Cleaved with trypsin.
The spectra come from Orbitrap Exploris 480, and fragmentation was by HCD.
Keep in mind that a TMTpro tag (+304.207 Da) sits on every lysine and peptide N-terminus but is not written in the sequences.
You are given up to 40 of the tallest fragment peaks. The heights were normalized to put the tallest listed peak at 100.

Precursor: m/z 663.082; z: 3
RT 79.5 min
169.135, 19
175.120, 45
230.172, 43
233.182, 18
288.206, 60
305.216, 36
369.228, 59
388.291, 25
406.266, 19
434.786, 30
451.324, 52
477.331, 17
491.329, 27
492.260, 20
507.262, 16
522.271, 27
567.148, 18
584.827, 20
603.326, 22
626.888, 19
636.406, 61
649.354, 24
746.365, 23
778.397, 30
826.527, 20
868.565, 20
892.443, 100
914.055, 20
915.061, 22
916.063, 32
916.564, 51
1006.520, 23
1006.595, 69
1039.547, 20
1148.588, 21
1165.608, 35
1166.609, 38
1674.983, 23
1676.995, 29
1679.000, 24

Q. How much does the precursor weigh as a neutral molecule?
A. Computed: 1986.224 Da. Method: (m/z − 1.00728) × 3.

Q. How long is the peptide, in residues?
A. Number of residues: 10.

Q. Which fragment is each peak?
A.
451.324  y1 +K
636.406  y3 +GQ
1006.595  y7
868.565  b2 +MK
434.786  b2 2+
491.329  b3 2+ +L
626.888  b6 2+ +PSS
305.216  cleaved tag

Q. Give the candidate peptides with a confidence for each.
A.
- MKLPSSVGQK [high, 99%]

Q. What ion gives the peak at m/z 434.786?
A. The peak at m/z 434.786 comes from b2 2+, that is, the first 2 residues (MK), charge 2+.

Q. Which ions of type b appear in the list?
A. b2, b3 and b6.

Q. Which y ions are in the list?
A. y1, y3 and y7.

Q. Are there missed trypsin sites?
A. The missed-cleavage count is 1, with no cut after K2.